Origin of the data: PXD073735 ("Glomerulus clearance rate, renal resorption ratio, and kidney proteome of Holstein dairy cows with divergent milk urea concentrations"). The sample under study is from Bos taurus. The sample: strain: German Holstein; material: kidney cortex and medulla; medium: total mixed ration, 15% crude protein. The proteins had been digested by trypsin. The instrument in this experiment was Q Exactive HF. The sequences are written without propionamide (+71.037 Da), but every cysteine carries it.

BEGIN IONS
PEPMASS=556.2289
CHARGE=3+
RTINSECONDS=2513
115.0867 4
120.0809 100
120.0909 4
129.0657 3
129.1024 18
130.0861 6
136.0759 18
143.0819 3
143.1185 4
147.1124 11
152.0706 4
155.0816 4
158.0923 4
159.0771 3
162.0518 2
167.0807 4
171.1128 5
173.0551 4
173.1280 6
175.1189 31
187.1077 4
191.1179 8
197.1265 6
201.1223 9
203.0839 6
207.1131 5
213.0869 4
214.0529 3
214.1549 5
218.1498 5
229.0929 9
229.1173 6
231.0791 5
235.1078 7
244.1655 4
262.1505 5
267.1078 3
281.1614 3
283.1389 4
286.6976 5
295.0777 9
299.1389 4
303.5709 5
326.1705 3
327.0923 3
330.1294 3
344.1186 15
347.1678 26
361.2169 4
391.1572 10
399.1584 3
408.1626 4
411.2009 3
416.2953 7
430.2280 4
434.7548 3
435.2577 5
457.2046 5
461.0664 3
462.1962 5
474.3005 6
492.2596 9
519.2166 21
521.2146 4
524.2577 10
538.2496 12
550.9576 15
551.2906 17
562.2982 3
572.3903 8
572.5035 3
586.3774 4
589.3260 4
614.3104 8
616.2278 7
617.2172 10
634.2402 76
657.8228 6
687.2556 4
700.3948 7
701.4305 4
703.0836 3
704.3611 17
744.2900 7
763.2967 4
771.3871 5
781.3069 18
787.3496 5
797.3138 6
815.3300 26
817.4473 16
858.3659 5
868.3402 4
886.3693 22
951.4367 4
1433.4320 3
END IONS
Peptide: TGEHDFGAAFDGDGDR - 99%
Mods: none; Explained intensity: 47%; Organism: Bos taurus; Observed mass: 1665.665 Da; Stretches of unproven order: T1-G2, E3-G7, G14-D15
What each peak is:
115.0867: int(AA-CO)
120.0809: F immonium
129.0657: int(GA)
143.0819: int(AA)
158.0923: y_1-NH3+
159.0771: b_2+
173.0551: int(DG)
175.1189: y_1+
267.1078: int(EH)
347.1678: y_3+
391.1572: y_7++
399.1584: b_8-H2O++
408.1626: b_8++
462.1962: y_4+
519.2166: y_5+
616.2278: y_6-H2O+
617.2172: y_6-NH3+
634.2402: y_6+
744.2900: b_7+
763.2967: y_7-H2O+
781.3069: y_7+
797.3138: b_8-H2O+
815.3300: b_8+
886.3693: b_9+
Probably mixed in: M(ox)M(ox)LDDIVSR [z=2] - y_2+ 262.1505, b_2+ 295.0777, y_3+ 361.2169, y_4+ 474.3005, y_5+ 589.3260, y_6+ 704.3611